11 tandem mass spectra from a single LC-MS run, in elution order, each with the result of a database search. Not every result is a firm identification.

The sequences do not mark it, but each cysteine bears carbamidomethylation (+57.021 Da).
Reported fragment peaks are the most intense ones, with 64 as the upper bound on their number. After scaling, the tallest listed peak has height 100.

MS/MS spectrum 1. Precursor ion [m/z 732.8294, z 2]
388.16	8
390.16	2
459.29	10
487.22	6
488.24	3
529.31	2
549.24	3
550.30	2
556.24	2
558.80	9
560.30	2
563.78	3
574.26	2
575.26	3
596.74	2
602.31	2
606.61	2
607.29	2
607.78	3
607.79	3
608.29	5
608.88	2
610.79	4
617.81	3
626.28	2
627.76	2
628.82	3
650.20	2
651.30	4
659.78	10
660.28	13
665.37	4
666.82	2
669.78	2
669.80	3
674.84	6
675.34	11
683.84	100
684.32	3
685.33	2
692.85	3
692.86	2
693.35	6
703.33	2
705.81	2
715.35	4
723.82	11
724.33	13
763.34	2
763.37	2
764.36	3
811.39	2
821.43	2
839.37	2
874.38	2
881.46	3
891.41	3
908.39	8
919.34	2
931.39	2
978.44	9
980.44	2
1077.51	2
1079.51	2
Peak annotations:
| m/z | ion |
|---|---|
| 459.29 | y4 |
| 626.28 | y5 +S(+79.97) |
| 763.34 | y6 +H |
| 891.41 | y7 +Q |
| 978.44 | y8 +S |
| 1077.51 | y9 +V |
| 607.79 | y10²⁺ +H |
| 651.30 | y11²⁺ +S |
| 388.16 | b3 +YSH |
| 487.22 | b4 +V |
| 574.26 | b5 +S |
| 839.37 | b7 +QH |
| 659.78 | b11²⁺ |
| 608.29 | y5-H2O |
| 665.37 | y6-H3PO4 |
| 874.38 | y7-NH3 |
| 558.80 | y10-H3PO4²⁺ |
| 602.31 | y11-H3PO4²⁺ |
| 556.24 | b5-H2O |
| 684.32 | b6-H2O |
| 908.39 | b8-H3PO4 |
| 610.79 | b11-H3PO4²⁺ |
| 683.84 | precursor-H3PO4²⁺ |
| 723.82 | precursor-H2O²⁺ |
| 660.28 | b11²⁺ 13C |
| 724.33 | precursor-H2O²⁺ 13C |
Ranked matches:
* YSHVSQHS(+79.97)PSKK (confident, 98%)

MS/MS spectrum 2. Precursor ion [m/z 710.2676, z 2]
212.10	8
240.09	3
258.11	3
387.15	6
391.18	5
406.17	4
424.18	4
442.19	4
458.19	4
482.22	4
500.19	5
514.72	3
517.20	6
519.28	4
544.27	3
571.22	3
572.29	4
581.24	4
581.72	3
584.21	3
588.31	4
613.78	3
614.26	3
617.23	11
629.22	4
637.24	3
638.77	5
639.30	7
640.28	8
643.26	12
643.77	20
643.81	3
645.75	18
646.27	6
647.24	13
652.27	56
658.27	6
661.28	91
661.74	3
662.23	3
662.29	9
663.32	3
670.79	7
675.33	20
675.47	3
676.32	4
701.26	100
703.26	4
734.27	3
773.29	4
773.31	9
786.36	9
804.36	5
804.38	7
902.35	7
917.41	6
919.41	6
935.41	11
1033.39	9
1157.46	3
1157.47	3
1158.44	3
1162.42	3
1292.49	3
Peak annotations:
| m/z | ion |
|---|---|
| 391.18 | y3 +EDK |
| 519.28 | y4 +K |
| 773.31 | y6 +SS(+79.97) |
| 902.35 | y7 +E |
| 1033.39 | y8 +M |
| 517.20 | y8²⁺ |
| 1162.42 | y9 +E |
| 581.72 | y9²⁺ |
| 617.23 | y10²⁺ +A |
| 645.75 | y11²⁺ +G |
| 258.11 | b3 +EGA |
| 387.15 | b4 +E |
| 647.24 | b6 +ME |
| 734.27 | b7 +S |
| 588.31 | y5-H3PO4 |
| 675.33 | y6-H3PO4 |
| 804.38 | y7-H3PO4 |
| 935.41 | y8-H3PO4 |
| 637.24 | y11-NH3²⁺ |
| 240.09 | b3-H2O |
| 500.19 | b5-H2O |
| 629.22 | b6-H2O |
| 661.28 | precursor-H3PO4²⁺ |
| 701.26 | precursor-H2O²⁺ |
Ranked matches:
* EGAEMESS(+79.97)KEDK (fairly confident, 95%)

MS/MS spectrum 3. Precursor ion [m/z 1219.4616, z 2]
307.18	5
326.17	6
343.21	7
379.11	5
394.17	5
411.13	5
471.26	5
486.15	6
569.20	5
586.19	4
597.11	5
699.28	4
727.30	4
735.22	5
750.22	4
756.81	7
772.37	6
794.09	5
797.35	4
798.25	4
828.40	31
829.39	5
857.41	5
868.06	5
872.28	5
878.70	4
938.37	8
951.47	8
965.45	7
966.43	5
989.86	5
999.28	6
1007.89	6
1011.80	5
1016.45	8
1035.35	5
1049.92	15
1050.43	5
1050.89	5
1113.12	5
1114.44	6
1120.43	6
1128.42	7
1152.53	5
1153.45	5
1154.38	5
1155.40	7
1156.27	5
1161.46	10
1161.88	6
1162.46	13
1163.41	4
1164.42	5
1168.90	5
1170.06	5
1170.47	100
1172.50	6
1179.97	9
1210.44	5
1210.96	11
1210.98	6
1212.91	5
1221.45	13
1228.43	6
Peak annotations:
| m/z | ion |
|---|---|
| 343.21 | y3 +PAR |
| 471.26 | y4 +Q |
| 828.40 | y8 |
| 965.45 | y9 +H |
| 756.81 | y14²⁺ |
| 1007.89 | y18²⁺ |
| 1154.38 | y20-NH3²⁺ |
| 326.17 | b3-H3PO4 |
| 699.28 | b6-H3PO4 |
| 1170.47 | precursor-H3PO4²⁺ |
| 1210.44 | precursor-H2O²⁺ |
| 1210.96 | precursor-NH3²⁺ |
Ranked matches:
* IET(+79.97)DEEESCDNAHGDANQPAR (leaning, 80%)
* IETDEEES(+79.97)CDNAHGDANQPAR (doubtful, 10%)

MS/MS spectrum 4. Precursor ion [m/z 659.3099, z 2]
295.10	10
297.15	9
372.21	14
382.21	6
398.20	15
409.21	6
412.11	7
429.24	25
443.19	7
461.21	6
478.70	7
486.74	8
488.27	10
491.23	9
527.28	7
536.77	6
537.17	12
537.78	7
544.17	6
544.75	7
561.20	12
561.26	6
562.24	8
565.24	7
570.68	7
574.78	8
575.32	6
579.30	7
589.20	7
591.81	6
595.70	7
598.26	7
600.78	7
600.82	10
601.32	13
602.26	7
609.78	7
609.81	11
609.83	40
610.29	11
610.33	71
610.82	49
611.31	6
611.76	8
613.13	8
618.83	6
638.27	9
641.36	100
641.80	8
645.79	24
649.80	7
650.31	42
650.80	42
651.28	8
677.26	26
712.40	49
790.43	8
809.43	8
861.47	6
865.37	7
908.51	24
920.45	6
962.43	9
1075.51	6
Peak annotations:
| m/z | ion |
|---|---|
| 641.36 | y6 |
| 712.40 | y7 +A |
| 908.51 | y9 +PV |
| 1075.51 | y10 +S(+79.97) |
| 677.26 | b6 |
| 527.28 | y5-NH3 |
| 589.20 | b5-NH3 |
| 610.33 | precursor-H3PO4²⁺ |
| 650.31 | precursor-H2O²⁺ |
| 650.80 | precursor-NH3²⁺ |
| 297.15 | internal AQP |
| 398.20 | internal PTAQ |
Ranked matches:
* QNS(+79.97)PVAPTAQPK (fairly confident, 90%)

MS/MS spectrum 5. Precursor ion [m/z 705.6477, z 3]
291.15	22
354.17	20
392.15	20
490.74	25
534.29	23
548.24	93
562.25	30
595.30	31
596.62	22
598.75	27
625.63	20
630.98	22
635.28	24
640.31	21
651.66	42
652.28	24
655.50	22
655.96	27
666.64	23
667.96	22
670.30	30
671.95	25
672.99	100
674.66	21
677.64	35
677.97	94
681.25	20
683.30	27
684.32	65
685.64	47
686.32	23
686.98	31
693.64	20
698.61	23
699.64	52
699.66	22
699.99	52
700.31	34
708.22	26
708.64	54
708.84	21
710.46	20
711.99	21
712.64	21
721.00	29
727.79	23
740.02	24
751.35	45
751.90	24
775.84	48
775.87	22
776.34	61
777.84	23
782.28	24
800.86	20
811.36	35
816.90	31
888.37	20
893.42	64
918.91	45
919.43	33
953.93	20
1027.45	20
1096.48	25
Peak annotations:
| m/z | ion |
|---|---|
| 548.24 | y9²⁺ |
| 598.75 | y10²⁺ +T |
| 800.86 | y14²⁺ |
| 635.28 | y17³⁺ +M(+15.99)GV |
| 652.28 | b7 |
| 751.35 | b8 +V |
| 919.43 | b10 +PA |
| 686.32 | b15-H3PO4²⁺ |
| 672.99 | precursor-H3PO4³⁺ |
| 699.64 | precursor-H2O³⁺ |
| 699.99 | precursor-NH3³⁺ |
Ranked matches:
* GPGM(+15.99)GVHVPATPQGS(+79.97)PMKDR (fairly confident, 85%)

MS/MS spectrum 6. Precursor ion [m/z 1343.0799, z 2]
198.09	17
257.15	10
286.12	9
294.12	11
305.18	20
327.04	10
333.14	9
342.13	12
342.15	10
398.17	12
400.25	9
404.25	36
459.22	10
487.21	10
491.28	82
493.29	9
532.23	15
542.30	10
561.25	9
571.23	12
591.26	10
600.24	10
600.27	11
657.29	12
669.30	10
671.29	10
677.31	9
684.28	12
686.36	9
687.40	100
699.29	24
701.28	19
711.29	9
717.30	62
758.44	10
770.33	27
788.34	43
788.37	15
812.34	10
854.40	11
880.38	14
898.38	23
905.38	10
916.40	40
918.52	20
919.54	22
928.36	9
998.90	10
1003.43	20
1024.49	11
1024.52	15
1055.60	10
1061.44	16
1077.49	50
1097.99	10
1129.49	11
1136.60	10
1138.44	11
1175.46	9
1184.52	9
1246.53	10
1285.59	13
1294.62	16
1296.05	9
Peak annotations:
| m/z | ion |
|---|---|
| 305.18 | y3 +ASK |
| 404.25 | y4 +V |
| 491.28 | y5 +S |
| 687.40 | y7 +PV |
| 854.40 | y8 +S(+79.97) |
| 1024.52 | y10 +GL |
| 1077.49 | y21²⁺ |
| 532.23 | b5 |
| 717.30 | b7 +GQ |
| 788.34 | b8 +A |
| 916.40 | b9 +Q |
| 1003.43 | b10 +S |
| 571.23 | b6-H2O |
| 699.29 | b7-H2O |
| 770.33 | b8-H2O |
| 898.38 | b9-H2O |
Ranked matches:
* ATEETGQAQSGQANCQGLS(+79.97)PVSVASK (fairly confident, 90%)

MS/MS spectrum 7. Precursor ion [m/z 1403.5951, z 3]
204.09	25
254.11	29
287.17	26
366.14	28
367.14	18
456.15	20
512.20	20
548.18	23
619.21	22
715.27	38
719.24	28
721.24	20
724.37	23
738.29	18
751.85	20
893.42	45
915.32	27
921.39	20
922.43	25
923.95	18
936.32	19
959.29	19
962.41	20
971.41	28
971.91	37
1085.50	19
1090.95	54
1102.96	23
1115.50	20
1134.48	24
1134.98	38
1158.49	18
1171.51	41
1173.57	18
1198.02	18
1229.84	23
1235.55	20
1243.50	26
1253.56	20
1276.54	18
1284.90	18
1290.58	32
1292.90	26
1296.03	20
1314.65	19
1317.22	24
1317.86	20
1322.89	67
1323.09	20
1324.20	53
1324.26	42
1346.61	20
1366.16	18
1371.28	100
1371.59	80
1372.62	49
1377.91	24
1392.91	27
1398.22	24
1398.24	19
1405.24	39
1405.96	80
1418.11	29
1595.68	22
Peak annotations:
| m/z | ion |
|---|---|
| 724.37 | y8 |
| 971.41 | y18²⁺ |
| 1323.09 | y25²⁺ |
| 1595.68 | y30²⁺ |
| 1322.89 | y38³⁺ |
| 719.24 | b6 |
| 1134.48 | b22²⁺ |
| 962.41 | y18-H2O²⁺ |
| 915.32 | b9-NH3 |
| 921.39 | b10-H3PO4 |
| 1085.50 | b22-H3PO4²⁺ |
| 971.91 | y18²⁺ 13C |
| 1134.98 | b22²⁺ 13C |
Ranked matches:
* NQPS(+79.97)PDAAASQTQTSPAHPSVDPCTEESEEQQAQLAAGGH (tentative, 55%)

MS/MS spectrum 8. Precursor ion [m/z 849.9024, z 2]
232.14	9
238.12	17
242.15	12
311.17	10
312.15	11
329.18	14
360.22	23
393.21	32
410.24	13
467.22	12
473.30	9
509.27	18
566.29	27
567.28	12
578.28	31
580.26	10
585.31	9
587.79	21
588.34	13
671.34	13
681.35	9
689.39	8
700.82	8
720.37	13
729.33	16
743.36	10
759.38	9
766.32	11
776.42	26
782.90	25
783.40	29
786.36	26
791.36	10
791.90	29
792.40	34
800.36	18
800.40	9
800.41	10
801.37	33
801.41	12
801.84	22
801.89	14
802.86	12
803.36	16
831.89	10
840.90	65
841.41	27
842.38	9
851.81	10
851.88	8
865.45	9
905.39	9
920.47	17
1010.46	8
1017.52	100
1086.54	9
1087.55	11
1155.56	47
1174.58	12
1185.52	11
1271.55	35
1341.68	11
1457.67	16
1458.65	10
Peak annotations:
| m/z | ion |
|---|---|
| 360.22 | y3 +NVK |
| 473.30 | y4 +I |
| 588.34 | y5 +D |
| 689.39 | y6 +T |
| 776.42 | y7 +S |
| 920.47 | y9 +GS |
| 1017.52 | y10 +P |
| 509.27 | y10²⁺ |
| 1271.55 | y12 +SS(+79.97) |
| 1457.67 | y14 +SV |
| 729.33 | y14²⁺ |
| 242.15 | b2 +QI |
| 329.18 | b3 +S |
| 759.38 | y7-NH3 |
| 1086.54 | y11-H3PO4 |
| 311.17 | b3-H2O |
| 312.15 | b3-NH3 |
| 410.24 | b4-H2O |
| 681.35 | b7-H3PO4 |
| 905.39 | b9-H2O |
| 840.90 | precursor-H2O²⁺ |
Ranked matches:
* QISVSS(+79.97)PGSSTDINVK (fairly confident, 90%)
* QISVS(+79.97)SPGSSTDINVK (doubtful, 5%)

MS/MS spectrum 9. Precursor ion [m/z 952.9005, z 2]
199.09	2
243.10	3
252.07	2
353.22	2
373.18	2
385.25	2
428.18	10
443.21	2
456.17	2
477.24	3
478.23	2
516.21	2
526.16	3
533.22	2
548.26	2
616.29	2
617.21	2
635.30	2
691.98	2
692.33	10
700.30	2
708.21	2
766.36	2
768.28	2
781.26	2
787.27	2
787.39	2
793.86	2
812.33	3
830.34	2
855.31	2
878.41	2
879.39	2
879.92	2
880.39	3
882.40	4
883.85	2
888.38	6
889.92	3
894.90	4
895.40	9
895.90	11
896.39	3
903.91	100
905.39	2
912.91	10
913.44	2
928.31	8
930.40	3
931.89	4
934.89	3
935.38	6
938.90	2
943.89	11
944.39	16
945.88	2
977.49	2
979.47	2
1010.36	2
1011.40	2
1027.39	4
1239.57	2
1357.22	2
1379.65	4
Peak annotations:
| m/z | ion |
|---|---|
| 477.24 | y4 |
| 635.30 | y6 +SA |
| 692.33 | y7 +G |
| 878.41 | y8 +W |
| 977.49 | y9 +V |
| 1379.65 | y12 +SWE |
| 526.16 | b4 |
| 928.31 | b7 +SWE |
| 1027.39 | b8 +V |
| 373.18 | y3-NH3 |
| 428.18 | b4-H3PO4 |
| 781.26 | b6-H2O |
| 830.34 | b7-H3PO4 |
| 1010.36 | b8-NH3 |
| 903.91 | precursor-H3PO4²⁺ |
| 943.89 | precursor-H2O²⁺ |
| 944.39 | precursor-NH3²⁺ |
Ranked matches:
* RS(+79.97)SDSWEVWGSASTNR (tentative, 50%)
* RSS(+79.97)DSWEVWGSASTNR (tentative, 40%)

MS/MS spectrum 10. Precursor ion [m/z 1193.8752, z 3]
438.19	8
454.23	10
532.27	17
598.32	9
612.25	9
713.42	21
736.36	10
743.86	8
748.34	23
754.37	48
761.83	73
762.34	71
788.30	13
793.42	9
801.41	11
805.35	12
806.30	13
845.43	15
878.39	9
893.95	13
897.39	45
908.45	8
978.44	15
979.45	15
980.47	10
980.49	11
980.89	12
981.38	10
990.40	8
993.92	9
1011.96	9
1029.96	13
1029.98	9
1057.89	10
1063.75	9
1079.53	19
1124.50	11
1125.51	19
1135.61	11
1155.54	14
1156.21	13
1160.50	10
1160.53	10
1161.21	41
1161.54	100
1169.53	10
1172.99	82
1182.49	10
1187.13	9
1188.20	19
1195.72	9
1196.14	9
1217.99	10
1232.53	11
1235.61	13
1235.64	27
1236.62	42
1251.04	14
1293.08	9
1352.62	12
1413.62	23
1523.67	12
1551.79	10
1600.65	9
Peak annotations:
| m/z | ion |
|---|---|
| 532.27 | y4 |
| 748.34 | y6 +TD |
| 978.44 | y8 +TE |
| 761.83 | y13²⁺ |
| 805.35 | y14²⁺ +S |
| 897.39 | y16²⁺ +PS |
| 980.89 | y17²⁺ +S(+79.97) |
| 1172.99 | y21²⁺ |
| 1251.04 | y23²⁺ +GV |
| 1413.62 | y26²⁺ +PEV |
| 754.37 | b8 |
| 980.47 | b10 +PE |
| 1079.53 | b11 +V |
| 1235.61 | b13 +GV |
| 736.36 | b8-H2O |
| 801.41 | b17-H2O²⁺ |
| 980.49 | b21-H3PO4²⁺ |
| 1293.08 | b26-NH3²⁺ |
| 1161.21 | precursor-H3PO4³⁺ |
| 1188.20 | precursor-NH3³⁺ |
| 979.45 | y8 13C |
| 1161.54 | precursor-H3PO4³⁺ 13C |
Ranked matches:
* EAKPGAAEPEVGVPSSLS(+79.97)PSSPSSSWTETDVEER (tentative, 55%)
* EAKPGAAEPEVGVPSS(+79.97)LSPSSPSSSWTETDVEER (doubtful, 15%)
* EAKPGAAEPEVGVPS(+79.97)SLSPSSPSSSWTETDVEER (doubtful, 15%)

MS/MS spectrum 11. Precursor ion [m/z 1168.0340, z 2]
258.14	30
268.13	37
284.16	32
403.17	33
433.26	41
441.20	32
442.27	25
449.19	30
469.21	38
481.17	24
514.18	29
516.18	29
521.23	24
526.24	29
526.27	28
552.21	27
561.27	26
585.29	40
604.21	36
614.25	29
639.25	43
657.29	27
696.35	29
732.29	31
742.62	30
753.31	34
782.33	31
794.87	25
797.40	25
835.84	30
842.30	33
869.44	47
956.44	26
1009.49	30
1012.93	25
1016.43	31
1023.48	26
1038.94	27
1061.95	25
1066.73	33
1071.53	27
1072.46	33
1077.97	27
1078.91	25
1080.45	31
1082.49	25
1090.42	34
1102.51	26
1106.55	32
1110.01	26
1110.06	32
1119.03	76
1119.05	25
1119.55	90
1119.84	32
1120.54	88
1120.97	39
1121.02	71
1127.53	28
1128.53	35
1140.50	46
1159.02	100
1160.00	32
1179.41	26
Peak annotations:
| m/z | ion |
|---|---|
| 639.25 | b5 |
| 1023.48 | b19²⁺ |
| 956.44 | y9-NH3 |
| 1080.45 | b9-NH3 |
| 1072.46 | b20-NH3²⁺ |
| 1119.05 | precursor-H3PO4²⁺ |
| 1159.02 | precursor-H2O²⁺ |
Ranked matches:
* RLSDS(+79.97)PVFDAPPSPPDSLSDR (tentative, 40%)
* RLS(+79.97)DSPVFDAPPSPPDSLSDR (doubtful, 20%)

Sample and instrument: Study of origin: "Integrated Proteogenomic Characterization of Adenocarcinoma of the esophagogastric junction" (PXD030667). Origin (species): Homo sapiens. Proteins were proteolysed with trypsin. Instrument used: autoflex.